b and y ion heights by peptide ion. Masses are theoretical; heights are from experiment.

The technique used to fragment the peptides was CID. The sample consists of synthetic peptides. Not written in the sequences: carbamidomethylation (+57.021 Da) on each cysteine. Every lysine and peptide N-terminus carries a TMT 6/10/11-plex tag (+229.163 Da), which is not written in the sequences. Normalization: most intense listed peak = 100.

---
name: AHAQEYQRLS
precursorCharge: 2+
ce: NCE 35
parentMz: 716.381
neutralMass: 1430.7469
masses: [301.207, 375.235, 383.706, 438.266, 465.238, 503.294, 509.303, 529.267, 566.281, 607.317, 637.362, 663.859, 666.357, 766.405, 795.400, 923.458, 929.468, 994.495, 1057.526, 1131.554]
heights: [12, 3, 8, 17, 6, 4, 11, 9, 10, 100, 19, 42, 29, 30, 7, 14, 11, 24, 8, 27]
ann: ["b_1", "y_3", "b_5++", "b_2", "b_6++", "y_4", "b_3", "b_7++", "y_9++", "b_8++", "b_4", "b_9++", "y_5", "b_5", "y_6", "y_7", "b_6", "y_8", "b_7", "y_9"]

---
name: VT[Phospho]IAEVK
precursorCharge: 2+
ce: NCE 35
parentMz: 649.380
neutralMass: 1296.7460
masses: [329.239, 376.276, 475.344, 510.253, 604.387, 623.337, 675.424, 694.374, 788.508, 823.416, 922.485, 969.522]
heights: [18, 27, 30, 20, 23, 12, 65, 13, 100, 17, 12, 3]
ann: ["b_1", "y_1", "y_2", "b_2", "y_3", "b_3", "y_4", "b_4", "y_5", "b_5", "b_6", "y_6"]

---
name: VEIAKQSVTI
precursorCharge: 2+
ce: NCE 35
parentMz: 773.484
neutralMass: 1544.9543
masses: [329.239, 458.281, 500.334, 544.847, 564.363, 571.365, 607.879, 642.402, 657.413, 707.937, 904.567, 975.604, 999.660, 1088.688, 1127.719, 1214.751, 1217.730]
heights: [6, 17, 9, 1, 27, 9, 68, 18, 100, 61, 9, 11, 5, 11, 2, 1, 14]
ann: ["b_1", "b_2", "b_5++", "y_8++", "b_6++", "b_3", "b_7++", "b_4", "b_8++", "b_9++", "y_6", "y_7", "b_5", "y_8", "b_6", "b_7", "y_9"]

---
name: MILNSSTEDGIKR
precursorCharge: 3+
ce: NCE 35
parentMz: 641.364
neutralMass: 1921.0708
masses: [351.745, 361.211, 409.258, 473.780, 474.295, 567.819, 587.379, 611.335, 668.357, 701.422, 702.482, 724.899, 781.441, 788.454, 817.509, 874.487, 875.486, 976.534, 1105.576, 1220.603, 1221.664]
heights: [100, 7, 11, 2, 10, 2, 7, 3, 6, 6, 9, 9, 11, 4, 2, 21, 12, 1, 4, 24, 15]
ann: ["y_4++", "b_1", "y_5++", "y_6++", "b_2", "y_8++", "b_3", "y_9++", "y_10++", "b_4", "y_4", "y_11++", "y_12++", "b_5", "y_5", "b_12++", "b_6", "b_7", "b_8", "b_9", "y_9"]

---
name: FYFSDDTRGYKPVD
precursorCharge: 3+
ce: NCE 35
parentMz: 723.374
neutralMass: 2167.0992
masses: [330.166, 377.239, 540.302, 582.832, 631.306, 640.346, 659.817, 687.424, 774.402, 814.910, 889.429, 896.441, 907.509, 1004.456]
heights: [1, 1, 2, 100, 3, 11, 2, 3, 1, 2, 9, 3, 4, 37]
ann: ["y_3", "b_1", "b_2", "y_8++", "b_8++", "y_9++", "b_9++", "y_4", "b_4", "y_12++", "b_5", "y_13++", "y_6", "b_6"]

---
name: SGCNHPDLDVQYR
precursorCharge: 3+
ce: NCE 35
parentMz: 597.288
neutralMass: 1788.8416
masses: [175.119, 317.202, 338.182, 374.224, 393.182, 397.214, 441.708, 454.727, 466.241, 499.222, 503.254, 534.254, 555.764, 565.309, 571.783, 613.277, 628.805, 648.297, 662.811, 680.336, 708.820, 726.841, 737.331, 785.356, 793.420, 808.372, 908.447, 1005.500]
heights: [3, 2, 5, 3, 60, 1, 15, 2, 11, 40, 100, 11, 13, 64, 10, 43, 5, 60, 11, 26, 4, 22, 3, 81, 40, 18, 23, 92]
ann: ["y_1", "b_1", "y_2", "b_2", "b_5++", "y_6++", "b_6++", "y_7++", "y_3", "b_7++", "y_8++", "b_3", "b_8++", "y_4", "y_9++", "b_9++", "y_10++", "b_4", "b_10++", "y_5", "y_11++", "b_11++", "y_12++", "b_5", "y_6", "b_12++", "y_7", "y_8"]

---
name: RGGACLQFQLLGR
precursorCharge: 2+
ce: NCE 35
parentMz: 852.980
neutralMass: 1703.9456
masses: [345.224, 386.271, 443.293, 458.309, 486.766, 500.314, 560.300, 571.351, 586.367, 624.329, 660.348, 680.872, 731.382, 733.436, 737.414, 765.924, 861.494, 972.525, 974.578, 1119.593, 1134.609, 1205.646, 1247.652, 1262.667, 1319.689, 1360.736, 1473.820, 1530.841]
heights: [6, 11, 2, 5, 8, 3, 13, 3, 5, 100, 3, 38, 3, 10, 41, 46, 5, 13, 10, 8, 3, 3, 10, 6, 49, 8, 5, 22]
ann: ["y_3", "b_1", "b_2", "y_4", "b_7++", "b_3", "b_8++", "b_4", "y_5", "b_9++", "y_12++", "b_10++", "b_5", "y_6", "b_11++", "b_12++", "y_7", "b_7", "y_8", "b_8", "y_9", "y_10", "b_9", "y_11", "y_12", "b_10", "b_11", "b_12"]

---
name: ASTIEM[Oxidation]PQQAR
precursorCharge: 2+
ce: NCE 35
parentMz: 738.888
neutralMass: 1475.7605
masses: [246.156, 300.167, 301.207, 374.215, 388.239, 489.287, 502.273, 599.326, 602.371, 731.414, 746.361, 875.404, 878.449, 975.502, 988.488, 1089.536, 1103.560, 1176.568, 1231.619, 1302.656]
heights: [4, 2, 24, 5, 16, 24, 3, 53, 46, 100, 31, 32, 62, 1, 15, 17, 11, 33, 6, 15]
ann: ["y_2", "y_5++", "b_1", "y_3", "b_2", "b_3", "y_4", "y_5", "b_4", "b_5", "y_6", "y_7", "b_6", "b_7", "y_8", "y_9", "b_8", "y_10", "b_9", "b_10"]

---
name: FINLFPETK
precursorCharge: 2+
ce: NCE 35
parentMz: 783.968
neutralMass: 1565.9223
masses: [376.276, 377.239, 477.323, 490.323, 604.366, 606.366, 703.419, 717.450, 850.487, 864.518, 963.571, 1077.614, 1090.613, 1190.698, 1191.661]
heights: [9, 21, 19, 16, 27, 3, 100, 47, 40, 66, 11, 26, 11, 16, 10]
ann: ["y_1", "b_1", "y_2", "b_2", "b_3", "y_3", "y_4", "b_4", "y_5", "b_5", "y_6", "y_7", "b_7", "y_8", "b_8"]

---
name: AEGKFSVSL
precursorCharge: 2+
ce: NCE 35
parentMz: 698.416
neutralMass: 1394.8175
masses: [301.207, 422.768, 430.250, 487.271, 496.302, 539.818, 548.316, 589.353, 632.869, 844.529, 909.561, 966.582, 991.598, 1078.630, 1095.625, 1177.698]
heights: [8, 11, 21, 2, 20, 87, 2, 100, 87, 2, 3, 25, 2, 2, 12, 2]
ann: ["b_1", "b_4++", "b_2", "b_3", "b_5++", "b_6++", "y_8++", "b_7++", "b_8++", "b_4", "y_6", "y_7", "b_5", "b_6", "y_8", "b_7"]

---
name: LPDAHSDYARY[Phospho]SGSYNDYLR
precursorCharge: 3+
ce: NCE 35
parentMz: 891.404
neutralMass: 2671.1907
masses: [288.203, 343.254, 382.219, 425.735, 451.266, 465.719, 483.248, 537.746, 555.334, 564.780, 566.293, 600.298, 626.371, 659.261, 678.349, 680.336, 737.312, 763.430, 772.830, 799.864, 843.400, 850.462, 854.362, 871.891, 911.875, 915.406, 930.432, 955.391, 965.489, 987.453, 1023.921, 1053.960, 1059.439, 1074.485, 1111.473, 1116.953, 1128.552, 1165.479, 1193.005, 1199.589, 1249.547, 1317.515, 1473.616, 1707.716]
heights: [1, 30, 2, 3, 44, 2, 8, 1, 75, 3, 5, 3, 10, 2, 10, 6, 6, 11, 9, 6, 22, 18, 79, 11, 8, 8, 8, 12, 53, 13, 6, 11, 100, 11, 66, 43, 3, 61, 5, 4, 16, 4, 1, 2]
ann: ["y_2", "b_1", "b_5++", "b_6++", "y_3", "y_7++", "b_7++", "y_9++", "b_3", "b_8++", "y_4", "b_9++", "b_4", "y_10++", "b_10++", "y_5", "y_11++", "b_5", "y_12++", "b_11++", "y_6", "b_6", "y_13++", "b_13++", "y_14++", "b_14++", "y_7", "y_15++", "b_7", "y_8", "y_16++", "b_16++", "y_17++", "y_9", "b_17++", "y_18++", "b_8", "y_19++", "b_18++", "b_9", "b_19++", "y_10", "y_11", "y_13"]

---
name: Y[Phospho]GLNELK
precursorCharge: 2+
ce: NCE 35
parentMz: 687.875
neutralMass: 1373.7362
masses: [376.276, 473.200, 489.360, 530.221, 618.402, 643.305, 732.445, 757.348, 845.529, 886.391, 902.551, 999.475]
heights: [80, 30, 97, 12, 36, 32, 46, 39, 14, 100, 55, 80]
ann: ["y_1", "b_1", "y_2", "b_2", "y_3", "b_3", "y_4", "b_4", "y_5", "b_5", "y_6", "b_6"]